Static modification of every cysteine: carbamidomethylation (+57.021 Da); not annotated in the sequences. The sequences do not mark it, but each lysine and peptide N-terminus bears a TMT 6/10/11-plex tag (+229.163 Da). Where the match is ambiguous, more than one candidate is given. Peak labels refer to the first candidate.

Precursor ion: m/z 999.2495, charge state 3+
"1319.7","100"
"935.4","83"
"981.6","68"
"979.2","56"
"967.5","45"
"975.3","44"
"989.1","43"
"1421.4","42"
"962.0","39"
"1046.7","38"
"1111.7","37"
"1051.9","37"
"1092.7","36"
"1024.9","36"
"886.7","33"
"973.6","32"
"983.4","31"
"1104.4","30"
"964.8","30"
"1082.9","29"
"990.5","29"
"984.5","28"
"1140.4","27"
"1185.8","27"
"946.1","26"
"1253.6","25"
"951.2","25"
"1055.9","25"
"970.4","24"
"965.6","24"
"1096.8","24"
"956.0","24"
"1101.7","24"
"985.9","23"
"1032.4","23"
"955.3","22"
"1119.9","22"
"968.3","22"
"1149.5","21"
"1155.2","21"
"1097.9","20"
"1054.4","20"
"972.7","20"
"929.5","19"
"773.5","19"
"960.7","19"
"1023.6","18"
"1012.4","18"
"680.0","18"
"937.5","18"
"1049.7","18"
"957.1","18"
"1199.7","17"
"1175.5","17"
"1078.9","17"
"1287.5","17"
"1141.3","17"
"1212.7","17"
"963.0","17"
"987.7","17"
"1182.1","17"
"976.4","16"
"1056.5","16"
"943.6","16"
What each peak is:
m/z 1319.7: y22²⁺
m/z 962.0: y15²⁺
m/z 1111.7: y6
m/z 886.7: b6
m/z 973.6: b7
m/z 983.4: y4
m/z 1185.8: b20²⁺
m/z 1253.6: y8
m/z 1055.9: y17²⁺
m/z 773.5: b5
m/z 1012.4: y16²⁺
m/z 680.0: b11²⁺
Top candidate: EPLFGISTGNIITGLAAGAKSYK
Confidence in the match: 99%
PTMs: only the fixed ones
Chemical formula: C129[13C]12H230N29[15N]3O38
Explained intensity: 22%
Bond coverage: 10 of 22
Organism: Rattus norvegicus

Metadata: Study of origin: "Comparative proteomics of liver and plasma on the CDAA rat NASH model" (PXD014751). The analysed material came from Rattus norvegicus. Conditions of this sample: strain: Han Wistar (RjHan:WI); time: 12 weeks on diet; diet: CDAA and CSAA animals mixed in one TMT plex. Proteins were subjected to digestion with trypsin. Instrument: Orbitrap Fusion Lumos; fragmentation: CID. Expect fragment mass errors of up to 0.5 m/z.